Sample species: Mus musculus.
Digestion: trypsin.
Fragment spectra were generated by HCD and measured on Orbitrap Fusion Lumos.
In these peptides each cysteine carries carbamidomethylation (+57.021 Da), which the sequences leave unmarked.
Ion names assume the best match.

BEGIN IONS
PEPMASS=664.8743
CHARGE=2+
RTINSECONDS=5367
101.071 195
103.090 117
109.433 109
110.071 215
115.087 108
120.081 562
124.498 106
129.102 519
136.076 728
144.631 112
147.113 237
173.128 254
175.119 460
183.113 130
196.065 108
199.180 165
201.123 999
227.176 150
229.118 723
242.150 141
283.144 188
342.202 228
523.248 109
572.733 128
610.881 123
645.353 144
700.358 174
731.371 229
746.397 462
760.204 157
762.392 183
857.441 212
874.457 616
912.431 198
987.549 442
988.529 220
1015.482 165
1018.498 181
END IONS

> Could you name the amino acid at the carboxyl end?
R = arginine.

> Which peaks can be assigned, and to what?
  175.119 y1
  645.353 y5
  746.397 y6
  874.457 y7
  987.549 y8
  229.118 b2
  342.202 b3
  857.441 y7-17
  201.123 a2
  199.180 internal II-28
  227.176 internal II
  242.150 internal IQ
  101.071 Q immonium

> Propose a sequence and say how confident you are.
EVIIQTEDIIR
Reliability: high, 99%

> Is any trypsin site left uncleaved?
It has none.

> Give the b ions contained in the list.
b2 and b3.

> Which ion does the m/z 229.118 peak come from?
That's b2 at m/z 229.118, in other words the first 2 residues (EV), charge 1+.

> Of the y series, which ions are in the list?
y1, y5, y6, y7 and y8.